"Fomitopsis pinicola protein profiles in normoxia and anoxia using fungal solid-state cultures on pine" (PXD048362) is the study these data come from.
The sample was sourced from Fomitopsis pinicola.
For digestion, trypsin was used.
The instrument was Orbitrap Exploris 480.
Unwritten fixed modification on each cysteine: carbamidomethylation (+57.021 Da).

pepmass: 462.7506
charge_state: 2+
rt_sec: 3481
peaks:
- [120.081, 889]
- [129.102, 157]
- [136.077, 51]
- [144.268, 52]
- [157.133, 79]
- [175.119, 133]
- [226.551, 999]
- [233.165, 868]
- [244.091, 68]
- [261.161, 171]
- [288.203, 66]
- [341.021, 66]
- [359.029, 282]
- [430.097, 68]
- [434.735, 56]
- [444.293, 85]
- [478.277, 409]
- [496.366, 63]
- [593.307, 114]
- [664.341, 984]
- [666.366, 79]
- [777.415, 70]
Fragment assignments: 175.119 = y1; 478.277 = y4; 593.307 = y5; 664.341 = y6; 261.161 = b2; 233.165 = a2; 244.091 = internal ADG; 120.081 = imm(F)
Ranked matches: {"FIADGVFR": 0.99}
Chemical formula: C44H65N11O11
Precursor error: +0.2 ppm
Intensity explained: 63%
Bond coverage: 4 of 7
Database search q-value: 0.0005
From protein: 40S ribosomal protein S3 (FOMPIDRAFT_1021965, S8G1W2)
Protein positions: 11-18